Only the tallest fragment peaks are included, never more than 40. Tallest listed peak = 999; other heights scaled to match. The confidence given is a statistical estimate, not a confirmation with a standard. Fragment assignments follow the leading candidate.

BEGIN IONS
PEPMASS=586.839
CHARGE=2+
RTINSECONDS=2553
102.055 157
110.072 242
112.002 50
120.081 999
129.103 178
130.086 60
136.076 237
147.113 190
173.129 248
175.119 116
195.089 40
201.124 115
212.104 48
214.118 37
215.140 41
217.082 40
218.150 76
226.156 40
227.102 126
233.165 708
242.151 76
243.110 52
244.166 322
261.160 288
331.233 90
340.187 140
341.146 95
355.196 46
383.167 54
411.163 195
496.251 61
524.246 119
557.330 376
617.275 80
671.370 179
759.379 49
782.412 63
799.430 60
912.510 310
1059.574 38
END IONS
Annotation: [(147.113, "y1"), (218.150, "y2"), (331.233, "y3"), (557.330, "y5"), (671.370, "y6"), (799.430, "y7"), (912.510, "y8"), (1059.574, "y9"), (261.160, "b2"), (129.103, "y1-18"), (130.086, "y1-17"), (201.124, "y2-17"), (782.412, "y7-17"), (233.165, "a2"), (212.104, "internal NP"), (227.102, "internal PE"), (242.151, "internal LQ"), (243.110, "internal QN"), (340.187, "internal PEI"), (341.146, "internal NPE"), (102.055, "immonium E"), (120.081, "immonium F")]
Putative peptide: IFLQNPEIAK
Match probability: 0.99
Molecular formula: C55H89N13O15 | Intensity explained: 69% | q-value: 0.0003 | Protein match: Ferrous iron transport protein B (feoB, S5ZS37) | Position in protein: 698-707 | Neutral mass: 1171.663 Da | Order taken from the database: P6-E7

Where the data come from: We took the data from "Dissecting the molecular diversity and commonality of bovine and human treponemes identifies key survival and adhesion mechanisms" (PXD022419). Sample conditions: organism: Treponema pedis; material: cell pellet. Protease for the digest: trypsin. Tandem mass spectra were obtained on Q Exactive.